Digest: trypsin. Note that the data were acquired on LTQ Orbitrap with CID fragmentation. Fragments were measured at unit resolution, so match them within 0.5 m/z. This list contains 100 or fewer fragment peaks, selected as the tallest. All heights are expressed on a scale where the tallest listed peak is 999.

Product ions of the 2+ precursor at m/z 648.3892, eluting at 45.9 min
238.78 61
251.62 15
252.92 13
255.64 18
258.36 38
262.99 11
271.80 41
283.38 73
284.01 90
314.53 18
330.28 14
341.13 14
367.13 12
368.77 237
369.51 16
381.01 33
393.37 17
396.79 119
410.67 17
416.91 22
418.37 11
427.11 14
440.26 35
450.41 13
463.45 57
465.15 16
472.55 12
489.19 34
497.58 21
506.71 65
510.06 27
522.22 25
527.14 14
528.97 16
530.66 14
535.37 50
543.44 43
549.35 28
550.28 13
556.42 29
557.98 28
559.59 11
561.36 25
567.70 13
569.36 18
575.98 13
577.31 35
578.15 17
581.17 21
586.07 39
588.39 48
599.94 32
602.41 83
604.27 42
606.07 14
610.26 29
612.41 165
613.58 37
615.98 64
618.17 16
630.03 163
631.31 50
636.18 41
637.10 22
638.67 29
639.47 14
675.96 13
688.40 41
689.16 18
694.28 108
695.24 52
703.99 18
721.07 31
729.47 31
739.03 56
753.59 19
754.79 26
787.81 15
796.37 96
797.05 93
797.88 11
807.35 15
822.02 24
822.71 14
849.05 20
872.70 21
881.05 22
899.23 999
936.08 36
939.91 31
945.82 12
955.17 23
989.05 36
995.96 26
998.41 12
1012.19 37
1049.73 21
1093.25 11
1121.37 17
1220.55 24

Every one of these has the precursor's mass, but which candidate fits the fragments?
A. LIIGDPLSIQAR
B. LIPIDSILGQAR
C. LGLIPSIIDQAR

Answer: C
Matched b and y ions: 5 for A, 3 for B and 12 for C.

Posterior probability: 85%
Fragment matches: [(489.19, "y4"), (602.41, "y5"), (899.23, "y8"), (284.01, "b3"), (396.79, "b4"), (581.17, "b6"), (694.28, "b7"), (695.24, "b7 M+1")]